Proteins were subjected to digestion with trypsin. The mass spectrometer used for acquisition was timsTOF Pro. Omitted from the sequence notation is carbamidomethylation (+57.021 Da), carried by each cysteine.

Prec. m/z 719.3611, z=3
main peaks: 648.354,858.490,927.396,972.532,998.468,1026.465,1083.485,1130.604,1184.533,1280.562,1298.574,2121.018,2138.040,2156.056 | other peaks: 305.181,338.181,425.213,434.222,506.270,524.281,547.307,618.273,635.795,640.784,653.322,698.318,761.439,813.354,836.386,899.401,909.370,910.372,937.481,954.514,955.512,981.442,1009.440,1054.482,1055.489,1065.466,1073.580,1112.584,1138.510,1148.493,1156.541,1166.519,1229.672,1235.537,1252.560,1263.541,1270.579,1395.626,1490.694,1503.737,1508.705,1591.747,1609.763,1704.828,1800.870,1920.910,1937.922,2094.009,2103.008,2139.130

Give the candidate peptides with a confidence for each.
- SIHSVECNVGTNPITIETGK (secure)

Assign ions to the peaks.
305.181	y3
434.222	y4
547.307	y5
648.354	y6
761.439	y7
858.490	y8
972.532	y9
1073.580	y10
1130.604	y11
1229.672	y12
1503.737	y14
338.181	b3
425.213	b4
524.281	b5
653.322	b6
813.354	b7
927.396	b8
1026.465	b9
1083.485	b10
1184.533	b11
1298.574	b12
1395.626	b13
698.318	b13++
1508.705	b14
1609.763	b15
954.514	y9-H2O
955.512	y9-NH3
1112.584	y11-H2O
1800.870	y17-H2O
1937.922	y18-H2O
506.270	b5-H2O
910.372	b8-NH3
1009.440	b9-NH3
1065.466	b10-H2O
1166.519	b11-H2O
1280.562	b12-H2O
640.784	b12-H2O++
1490.694	b14-H2O
1591.747	b15-H2O
1704.828	b16-H2O
899.401	a8
998.468	a9
1055.489	a10
1156.541	a11
1270.579	a12
2156.056	p

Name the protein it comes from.
Polyribonucleotide nucleotidyltransferase (pnp, B2UNA9), residues 2 to 21.